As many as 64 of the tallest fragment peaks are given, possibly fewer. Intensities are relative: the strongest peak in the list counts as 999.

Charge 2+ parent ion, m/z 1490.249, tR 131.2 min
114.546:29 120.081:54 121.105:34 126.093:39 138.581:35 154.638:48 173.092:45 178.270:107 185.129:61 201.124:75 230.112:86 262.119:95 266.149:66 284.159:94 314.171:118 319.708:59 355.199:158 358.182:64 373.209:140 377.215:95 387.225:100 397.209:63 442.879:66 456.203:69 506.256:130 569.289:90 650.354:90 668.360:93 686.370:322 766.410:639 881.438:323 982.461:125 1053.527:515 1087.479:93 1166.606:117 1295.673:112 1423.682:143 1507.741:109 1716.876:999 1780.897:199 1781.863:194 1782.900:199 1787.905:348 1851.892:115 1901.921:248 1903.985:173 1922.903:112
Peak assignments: 377.22 y3 +TTR, 506.26 y4 +E, 766.41 y6 +FL, 881.44 y7 +D, 1053.53 y9 +AT, 1166.61 y10 +I, 1780.90 y15, 201.12 b2 +VT, 373.21 b4 +TA, 686.37 b7 +IEA, 1716.88 y15-CH4SO, 284.16 b3-H2O, 355.20 b4-H2O, 668.36 b7-H2O, 173.09 internal TA, 185.13 internal AI, 314.17 internal AIE, 358.18 internal PIM(+15.99), 387.23 internal TTAI, 397.21 internal DAPI, 120.08 F immonium
Candidate peptides:
1) VTTAIEAIVDDAPIM(+15.99)EQIATDFLETTR, 90%
Molecular formula: C129H211N31O47S; Monoisotopic mass: 2978.4794 Da; Cleavages seen: 10 of 26; Taxon: Staphylococcus aureus; Measured neutral mass: 2978.483 Da; Order not shown by the fragments: V1-T2, T3-A4, I5-A7, I8-A12, P13-Q17, A19-T20, F22-L23, T25-R27

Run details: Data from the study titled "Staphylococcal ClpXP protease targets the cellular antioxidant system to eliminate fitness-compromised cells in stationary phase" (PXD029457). Organism of origin: Staphylococcus aureus. Digestion was done with trypsin. Source instrument: Orbitrap Fusion Lumos.